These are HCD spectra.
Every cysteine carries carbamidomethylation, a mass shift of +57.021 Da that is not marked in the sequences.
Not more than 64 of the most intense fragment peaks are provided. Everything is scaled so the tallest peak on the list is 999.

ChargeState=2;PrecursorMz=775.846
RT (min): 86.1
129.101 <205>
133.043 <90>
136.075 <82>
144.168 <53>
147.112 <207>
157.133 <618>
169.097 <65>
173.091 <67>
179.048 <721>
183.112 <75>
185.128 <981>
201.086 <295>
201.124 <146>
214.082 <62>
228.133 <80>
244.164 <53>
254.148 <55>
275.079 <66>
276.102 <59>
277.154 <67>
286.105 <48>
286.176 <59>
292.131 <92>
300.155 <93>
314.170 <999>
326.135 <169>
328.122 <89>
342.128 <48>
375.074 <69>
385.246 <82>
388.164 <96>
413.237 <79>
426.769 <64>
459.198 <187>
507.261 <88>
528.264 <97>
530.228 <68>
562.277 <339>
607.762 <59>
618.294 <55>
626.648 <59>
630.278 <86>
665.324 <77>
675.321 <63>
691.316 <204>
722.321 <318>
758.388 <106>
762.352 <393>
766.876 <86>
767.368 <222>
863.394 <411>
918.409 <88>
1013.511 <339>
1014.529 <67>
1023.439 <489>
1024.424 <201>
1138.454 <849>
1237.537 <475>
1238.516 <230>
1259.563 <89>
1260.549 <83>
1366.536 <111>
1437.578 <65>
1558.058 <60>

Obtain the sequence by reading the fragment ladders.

The precursor ion (m/z 775.846, charge 2+) has a neutral mass of 1549.677 Da.

From a start of water plus a proton (19.018), the y ions read from the C-terminal end:
y1 179.048: +160.030 = C(+57.02)
y2 292.131: +113.083 = L/I
y4 562.277: +270.146 = a mass that would fit N + R
y5 691.316: +129.039 = E
y6 762.352: +71.036 = A
y7 863.394: +101.042 = T
y8 1023.439: +160.045 = C(+57.02)
y9 1138.454: +115.015 = D
y10 1237.537: +99.083 = V
Gap from the last y ion to MH+: 313.15 = a stretch of undetermined residues

b-ion ladder, read starting at the N-terminus, from a single proton (1.007):
b2 185.128: +184.121 = a mass that would fit A + L/I
b3 314.170: +129.042 = E
b4 413.237: +99.067 = V
b5 528.264: +115.027 = D
b? 1259.563: +731.299 = a stretch of undetermined residues
Mass difference, last b ion to MH+ minus H2O: 273.11 = a mass that would fit C(+57.02) + L/I, or S + W

Combined: [184.121 Da]EVDCTAE[270.146 Da]LC. These steps give only the mass of each gap. I and L are not distinguished.

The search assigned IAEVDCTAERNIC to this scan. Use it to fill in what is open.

- IA: calculated 184.121, observed 184.121
- RN: calculated 270.144, observed 270.146
Total: 1549.686 Da calculated, 1549.677 Da from the precursor.

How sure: 0.99
Fragment assignments: 179.048 is y(1) | 292.131 is y(2) | 562.277 is y(4) | 691.316 is y(5) | 762.352 is y(6) | 863.394 is y(7) | 1023.439 is y(8) | 1138.454 is y(9) | 1237.537 is y(10) | 185.128 is b(2) | 314.170 is b(3) | 413.237 is b(4) | 528.264 is b(5) | 1259.563 is b(11) | 630.278 is b(11)++ | 388.164 is y(3)-H2O | 157.133 is a(2) | 286.176 is a(3) | 385.246 is a(4) | 173.091 is internal TA | 201.086 is internal AE | 228.133 is internal NI | 300.155 is internal AEV | 133.043 is imm. C(cam)